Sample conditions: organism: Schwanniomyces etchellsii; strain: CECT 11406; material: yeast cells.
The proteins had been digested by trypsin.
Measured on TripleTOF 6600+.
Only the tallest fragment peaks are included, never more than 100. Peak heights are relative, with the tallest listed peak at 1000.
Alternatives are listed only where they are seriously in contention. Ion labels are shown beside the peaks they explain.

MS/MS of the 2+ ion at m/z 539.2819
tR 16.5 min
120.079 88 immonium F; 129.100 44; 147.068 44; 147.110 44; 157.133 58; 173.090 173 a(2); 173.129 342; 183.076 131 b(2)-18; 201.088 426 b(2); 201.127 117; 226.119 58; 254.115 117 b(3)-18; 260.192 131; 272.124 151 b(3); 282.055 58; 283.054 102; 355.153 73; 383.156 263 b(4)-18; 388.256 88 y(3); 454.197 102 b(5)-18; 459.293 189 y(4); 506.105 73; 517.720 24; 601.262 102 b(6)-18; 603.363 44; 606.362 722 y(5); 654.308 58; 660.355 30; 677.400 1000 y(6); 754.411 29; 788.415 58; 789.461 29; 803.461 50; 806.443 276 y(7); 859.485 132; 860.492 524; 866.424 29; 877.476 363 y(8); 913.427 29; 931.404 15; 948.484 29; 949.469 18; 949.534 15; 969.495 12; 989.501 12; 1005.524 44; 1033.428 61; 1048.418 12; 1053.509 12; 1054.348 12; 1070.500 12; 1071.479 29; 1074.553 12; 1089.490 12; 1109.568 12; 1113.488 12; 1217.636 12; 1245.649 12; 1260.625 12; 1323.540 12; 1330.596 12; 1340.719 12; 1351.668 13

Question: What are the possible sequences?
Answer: EAAEAFAQLK
Assignment confidence: 99%

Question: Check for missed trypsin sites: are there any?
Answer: None.

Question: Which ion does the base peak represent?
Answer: Ion: y(6). m/z: 677.400. Corresponds to the last 6 residues (AFAQLK), charge 1+.